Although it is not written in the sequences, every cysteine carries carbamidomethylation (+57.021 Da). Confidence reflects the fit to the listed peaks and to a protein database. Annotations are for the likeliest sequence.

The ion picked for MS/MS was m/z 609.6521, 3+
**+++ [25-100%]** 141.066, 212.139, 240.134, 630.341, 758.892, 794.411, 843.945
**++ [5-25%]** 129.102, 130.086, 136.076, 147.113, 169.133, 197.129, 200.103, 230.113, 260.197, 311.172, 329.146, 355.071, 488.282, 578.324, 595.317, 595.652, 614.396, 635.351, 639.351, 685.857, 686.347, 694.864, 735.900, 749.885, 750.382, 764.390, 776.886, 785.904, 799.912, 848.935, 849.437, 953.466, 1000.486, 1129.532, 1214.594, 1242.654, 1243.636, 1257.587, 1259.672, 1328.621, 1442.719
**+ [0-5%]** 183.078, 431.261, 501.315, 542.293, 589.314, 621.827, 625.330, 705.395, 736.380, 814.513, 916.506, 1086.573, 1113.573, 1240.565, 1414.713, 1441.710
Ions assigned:
147.113: y1 +K
260.197: y2 +I
431.261: y4 +GN
488.282: y5 +G
635.351: y6 +F
764.390: y7 +E
1259.672: y11
630.341: y11(2+)
694.864: y12(2+) +E
758.892: y13(2+) +Q
794.411: y14(2+) +A
843.945: y15(2+) +V
141.066: b1 +(carb)-P
240.134: b2 +V
311.172: b3 +A
129.102: y1-18
130.086: y1-17
1242.654: y11-17
621.827: y11-17(2+)
685.857: y12-18(2+)
686.347: y12-17(2+)
749.885: y13-18(2+)
750.382: y13-17(2+)
785.904: y14-17(2+)
212.139: a2
200.103: internal AQ
329.146: internal AQE
625.330: internal PERIE
Peptide call: (carb)-PVAQEPERIEFGGNIK
P(correct): 0.99
Mods: carbamylation on the N-terminus; Formula: C80H127N23O26; Theoretical neutral mass: 1825.9323 Da; Mass error: +1.2 ppm; Explained intensity: 73%; Protein match: Remodeling and spacing factor 1 (RSF1, Q96T23); Location: 343-358; Species: Homo sapiens; Residues the ladder does not order: P6-I9, G13-N14

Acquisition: The sample comes from Homo sapiens. The sample: strain: U2OS; treatment: hydroxyurea; time: 24 h; extract: His10-SUMO-2 conjugate purification (denaturing). Enzymatic digestion was performed using trypsin. The spectra were recorded with HCD fragmentation.